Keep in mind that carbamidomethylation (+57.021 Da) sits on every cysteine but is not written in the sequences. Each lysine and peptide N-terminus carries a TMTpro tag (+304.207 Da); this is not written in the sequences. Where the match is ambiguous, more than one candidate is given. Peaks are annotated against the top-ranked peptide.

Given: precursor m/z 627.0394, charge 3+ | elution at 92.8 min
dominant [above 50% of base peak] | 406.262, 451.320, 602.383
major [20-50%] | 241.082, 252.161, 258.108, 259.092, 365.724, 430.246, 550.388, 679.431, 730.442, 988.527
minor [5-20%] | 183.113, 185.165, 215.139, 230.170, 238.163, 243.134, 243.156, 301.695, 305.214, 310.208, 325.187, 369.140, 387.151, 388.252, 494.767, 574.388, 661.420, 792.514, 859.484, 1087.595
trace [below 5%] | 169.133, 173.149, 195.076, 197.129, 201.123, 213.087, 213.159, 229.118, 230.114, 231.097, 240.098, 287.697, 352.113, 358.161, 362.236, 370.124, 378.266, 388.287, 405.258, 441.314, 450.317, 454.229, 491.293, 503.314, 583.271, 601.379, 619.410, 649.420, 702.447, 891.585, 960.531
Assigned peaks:
451.320	y1
550.388	y2
679.431	y3
792.514	y4
891.585	y5
406.262	b1
503.314	b2
602.383	b3
730.442	b4
859.484	b5
988.527	b6
1087.595	b7
661.420	y3-H2O
388.252	y4-NH3++
378.266	a1
574.388	a3
702.447	a4
960.531	a6
169.133	int(PV-CO)
185.165	int(VI-CO)
197.129	int(PV)
201.123	int(EV-CO)
213.159	int(VI)
215.139	int(IE-CO)
229.118	int(EV)
230.114	int(QE-CO)
231.097	int(EE-CO)
240.098	int(QE-H2O)
241.082	int(EE-H2O)
243.134	int(IE)
258.108	int(QE)
259.092	int(EE)
325.187	int(PVQ)
358.161	int(EEV)
369.140	int(QEE-H2O)
387.151	int(QEE)
454.229	int(PVQE)
583.271	int(PVQEE)
305.214	tag ion
Call: TPVQEEVIEVK (prob. 0.99)
Mods: only the fixed ones; Share of listed intensity explained: 76%; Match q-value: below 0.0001; Protein's organism: Homo sapiens; Measured neutral mass: 1878.096 Da

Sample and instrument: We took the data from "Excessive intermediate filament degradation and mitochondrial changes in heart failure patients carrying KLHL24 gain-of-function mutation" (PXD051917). This sample is of Homo sapiens origin. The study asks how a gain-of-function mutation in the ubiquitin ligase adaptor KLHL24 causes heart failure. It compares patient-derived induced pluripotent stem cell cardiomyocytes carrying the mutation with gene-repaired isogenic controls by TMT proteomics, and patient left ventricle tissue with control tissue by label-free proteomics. Peptides were produced with trypsin as the protease. Spectra were acquired by HCD fragmentation; the instrument was Orbitrap Exploris 480.